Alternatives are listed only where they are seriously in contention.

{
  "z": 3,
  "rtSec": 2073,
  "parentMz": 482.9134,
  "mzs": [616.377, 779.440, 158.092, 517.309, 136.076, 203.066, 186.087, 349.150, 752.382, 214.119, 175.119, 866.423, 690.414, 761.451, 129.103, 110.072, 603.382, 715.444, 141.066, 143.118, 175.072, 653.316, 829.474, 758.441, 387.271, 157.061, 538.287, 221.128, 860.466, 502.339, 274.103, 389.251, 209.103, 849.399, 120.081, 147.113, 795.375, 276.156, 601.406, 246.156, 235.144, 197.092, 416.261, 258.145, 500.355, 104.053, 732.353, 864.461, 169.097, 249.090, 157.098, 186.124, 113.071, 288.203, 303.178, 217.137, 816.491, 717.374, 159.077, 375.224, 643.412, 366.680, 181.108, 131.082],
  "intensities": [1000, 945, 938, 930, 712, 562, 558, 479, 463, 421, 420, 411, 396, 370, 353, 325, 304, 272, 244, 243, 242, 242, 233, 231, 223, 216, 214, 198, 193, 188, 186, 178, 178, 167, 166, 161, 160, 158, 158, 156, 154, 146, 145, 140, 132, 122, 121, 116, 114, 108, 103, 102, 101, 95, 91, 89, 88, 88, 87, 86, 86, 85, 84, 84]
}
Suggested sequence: GVMLSLNPHHDAR
Conf.: very likely, 90%
Competing matches: -
Mods: none
Elemental formula: C61H99N21O18S
Calculated monoisotopic mass: 1445.7198 Da
Precursor mass error: -1.0 ppm
Intensity explained: 16%
From protein: Large ribosomal subunit protein uL4 C-terminal domain-containing protein (Esi_0454_0002, D7G1N6)
Protein positions: 323-335
Neutral mass: 1445.718 Da
What each peak is:
175.119 → y1
246.156 → y2
732.353 → y6
366.680 → y6(2+)
157.098 → b2
158.092 → y1-NH3
129.103 → a2
104.053 → imm. M
110.072 → imm. H
Probably mixed in: M[Oxidation]TNTIVIR, charge 2, m/z 482.27; its peaks: b2 249.090, y2 288.203, y3 387.271, y4 500.355, y5 601.406, y6 715.444, y7 816.491

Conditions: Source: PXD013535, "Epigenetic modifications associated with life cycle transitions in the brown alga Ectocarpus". The sample was obtained from Ectocarpus siliculosus. The proteins had been digested by trypsin. Acquired on Q Exactive HF-X with HCD.